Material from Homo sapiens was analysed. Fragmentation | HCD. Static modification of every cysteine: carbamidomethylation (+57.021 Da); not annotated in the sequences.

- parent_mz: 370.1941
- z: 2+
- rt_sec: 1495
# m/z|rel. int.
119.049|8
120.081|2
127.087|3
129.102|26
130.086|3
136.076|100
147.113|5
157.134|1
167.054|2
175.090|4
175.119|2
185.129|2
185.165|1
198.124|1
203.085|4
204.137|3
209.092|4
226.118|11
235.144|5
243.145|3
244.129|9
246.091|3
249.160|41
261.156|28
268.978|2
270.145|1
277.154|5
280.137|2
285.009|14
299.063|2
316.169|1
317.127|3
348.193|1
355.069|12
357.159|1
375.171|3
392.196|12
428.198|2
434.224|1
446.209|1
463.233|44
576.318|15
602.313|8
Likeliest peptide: YLAMNK [confident, 99%]
Mods: none
Mass error: +0.3 ppm
Intensity explained: 79%
Backbone bonds with an ion: 5 of 5
Neutral mass: 738.374 Da
Annotation: 129.10 (y1-H2O); 130.09 (y1-NH3); 136.08 (immonium Y); 147.11 (y1); 157.13 (int. LA-CO); 175.09 (int. AM-CO); 185.13 (int. LA); 203.09 (int. AM); 243.15 (y2-H2O); 244.13 (y2-NH3); 246.09 (int. MN); 249.16 (a2); 261.16 (y2); 277.15 (b2); 316.17 (int. LAM); 317.13 (int. AMN); 348.19 (b3); 375.17 (y3-NH3); 392.20 (y3); 446.21 (y4-NH3); 463.23 (y4); 576.32 (y5)